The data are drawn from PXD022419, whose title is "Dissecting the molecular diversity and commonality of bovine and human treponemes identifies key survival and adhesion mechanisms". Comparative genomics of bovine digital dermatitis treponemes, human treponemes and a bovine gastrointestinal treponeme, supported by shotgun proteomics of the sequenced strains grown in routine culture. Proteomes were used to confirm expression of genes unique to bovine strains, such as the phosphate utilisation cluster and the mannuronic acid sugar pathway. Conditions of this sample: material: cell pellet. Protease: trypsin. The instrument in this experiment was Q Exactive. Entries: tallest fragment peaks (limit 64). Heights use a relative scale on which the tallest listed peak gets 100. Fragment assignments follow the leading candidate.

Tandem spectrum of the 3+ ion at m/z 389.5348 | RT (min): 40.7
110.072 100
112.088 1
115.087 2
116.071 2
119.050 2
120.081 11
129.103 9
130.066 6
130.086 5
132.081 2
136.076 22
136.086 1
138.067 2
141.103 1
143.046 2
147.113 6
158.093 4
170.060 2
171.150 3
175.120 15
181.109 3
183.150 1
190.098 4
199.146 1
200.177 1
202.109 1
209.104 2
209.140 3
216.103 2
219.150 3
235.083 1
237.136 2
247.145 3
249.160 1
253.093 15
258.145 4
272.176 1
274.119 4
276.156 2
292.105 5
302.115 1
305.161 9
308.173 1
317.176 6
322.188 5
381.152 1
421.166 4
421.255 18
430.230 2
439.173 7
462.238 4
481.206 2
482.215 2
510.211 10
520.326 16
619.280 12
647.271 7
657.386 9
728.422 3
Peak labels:
175.120 → y1
322.188 → y2
421.255 → y3
520.326 → y4
657.386 → y5
728.422 → y6
253.093 → b2
439.173 → b3
510.211 → b4
647.271 → b5
158.093 → y1-NH3
305.161 → y2-NH3
235.083 → b2-H2O
421.166 → b3-H2O
482.215 → a4
171.150 → int(VV-CO)
181.109 → int(AH-CO)
199.146 → int(VV)
209.104 → int(AH)
209.140 → int(HV-CO)
219.150 → int(VF-CO)
237.136 → int(HV)
247.145 → int(VF)
274.119 → int(DW-CO)
302.115 → int(DW)
308.173 → int(AHV)
110.072 → imm(H)
112.088 → imm(R-NH3)
120.081 → imm(F)
Leading candidate: HDWAHVVFR
How sure: confident
Mods: none | Mass error: +3.8 ppm | Bond coverage: 7 of 8 | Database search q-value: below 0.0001 | Source protein: Uncharacterized protein (FUT82_14265, A0A0B7GWS4) | Location: 171-179 | Observed mass: 1165.583 Da | Residues whose order the peaks leave open: H1-D2